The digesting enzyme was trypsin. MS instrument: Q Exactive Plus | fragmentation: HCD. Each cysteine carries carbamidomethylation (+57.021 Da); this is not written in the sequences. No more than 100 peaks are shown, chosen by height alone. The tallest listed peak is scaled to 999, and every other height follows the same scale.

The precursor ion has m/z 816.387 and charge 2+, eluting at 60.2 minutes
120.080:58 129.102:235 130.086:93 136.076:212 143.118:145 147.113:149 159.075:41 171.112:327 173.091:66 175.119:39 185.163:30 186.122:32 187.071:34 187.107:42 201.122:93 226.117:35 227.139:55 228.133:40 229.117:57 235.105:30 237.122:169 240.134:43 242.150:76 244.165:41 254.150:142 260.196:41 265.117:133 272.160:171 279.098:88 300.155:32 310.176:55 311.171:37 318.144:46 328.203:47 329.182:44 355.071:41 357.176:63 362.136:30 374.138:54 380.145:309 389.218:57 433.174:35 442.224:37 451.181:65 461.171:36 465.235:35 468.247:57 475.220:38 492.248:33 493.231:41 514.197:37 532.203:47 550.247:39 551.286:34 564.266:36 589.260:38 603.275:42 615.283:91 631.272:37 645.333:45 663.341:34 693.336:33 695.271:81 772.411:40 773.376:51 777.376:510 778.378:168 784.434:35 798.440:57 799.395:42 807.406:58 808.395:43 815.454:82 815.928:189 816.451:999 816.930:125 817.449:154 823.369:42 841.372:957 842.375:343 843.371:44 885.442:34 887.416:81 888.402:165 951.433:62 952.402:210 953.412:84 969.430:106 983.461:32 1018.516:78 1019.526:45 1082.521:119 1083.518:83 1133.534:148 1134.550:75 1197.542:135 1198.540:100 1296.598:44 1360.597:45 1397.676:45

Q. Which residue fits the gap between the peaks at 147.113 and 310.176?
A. The spacing of 163.063 matches tyrosine (Y), whose residue mass is 163.063.

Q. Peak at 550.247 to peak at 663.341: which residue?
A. Measured gap 113.094 versus residue mass 113.084: a match to leucine or isoleucine (L/I).

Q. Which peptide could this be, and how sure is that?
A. {"VATYDLQPEM[Oxidation]SAYK": "99%"}

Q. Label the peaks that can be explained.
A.
ion	m/z
y1	147.113
y2	310.176
y4	468.247
y5	615.283
y7	841.372
y8	969.430
y9	1082.521
y10	1197.542
y11	1360.597
b2	171.112
b3	272.160
b5	550.247
b6	663.341
y1-H2O	129.102
y1-NH3	130.086
y7-CH4SO	777.376
y7-H2O	823.369
y8-H2O	951.433
y8-NH3	952.402
y9-CH4SO	1018.516
b3-H2O	254.150
b6-H2O	645.333
b7-H2O	773.376
a2	143.118
a3	244.165
internal SA	159.075
internal AT	173.091
internal DL-CO	201.122
internal QP	226.117
internal DL	229.117
internal AY	235.105
internal TY-CO	237.122
internal LQ	242.150
internal TY	265.117
internal YD	279.098
internal DLQ	357.176
internal TYD-H2O	362.136
internal PEM[Oxidation]	374.138
internal TYD	380.145
internal ATYD	451.181
internal PEM[Oxidation]S	461.171
internal TYDL	493.231
internal PEM[Oxidation]SA	532.203
internal PEM[Oxidation]SAY	695.271
Imm-Y	136.076
y7-CH4SO+i	778.378
y7+i	842.375
y7+2i	843.371
y8-NH3+i	953.412
y9-CH4SO+i	1019.526
y9+i	1083.518
y10+i	1198.540

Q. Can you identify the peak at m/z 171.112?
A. m/z 171.112 is labelled b2, which refers to the first 2 residues (VA), charge 1+.

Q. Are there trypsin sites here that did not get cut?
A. The peptide contains none.

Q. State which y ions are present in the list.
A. y1, y2, y4, y5, y7, y8, y9, y10 and y11.